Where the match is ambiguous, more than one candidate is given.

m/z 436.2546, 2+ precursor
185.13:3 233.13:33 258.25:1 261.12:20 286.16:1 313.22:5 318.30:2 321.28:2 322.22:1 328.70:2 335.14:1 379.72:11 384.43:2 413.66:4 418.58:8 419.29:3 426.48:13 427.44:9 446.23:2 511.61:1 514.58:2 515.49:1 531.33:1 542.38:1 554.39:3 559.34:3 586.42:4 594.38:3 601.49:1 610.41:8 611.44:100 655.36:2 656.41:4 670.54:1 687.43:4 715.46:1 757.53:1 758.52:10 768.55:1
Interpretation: LFGQLQR(+10.01) (confidence 99%)
Chemical formula: C33[13C]6H64N8[15N]4O10
Matched peaks:
185.13: y1
313.22: y2
426.48: y3
554.39: y4
611.44: y5
758.52: y6
379.72: y6++
261.12: b2
318.30: b3
446.23: b4
559.34: b5
687.43: b6
594.38: y5-NH3
233.13: a2

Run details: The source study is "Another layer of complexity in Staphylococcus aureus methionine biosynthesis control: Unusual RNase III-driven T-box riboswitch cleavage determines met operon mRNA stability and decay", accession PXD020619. The sample is from Staphylococcus aureus subsp. aureus str. Newman. Sample conditions: strain: Newman; material: cells; medium: chemically defined medium without methionine; treatment: methionine addition after methionine deprivation; dose: 10 mM methionine. Digestion enzyme: trypsin. Fragment m/z values are accurate only to about 0.5.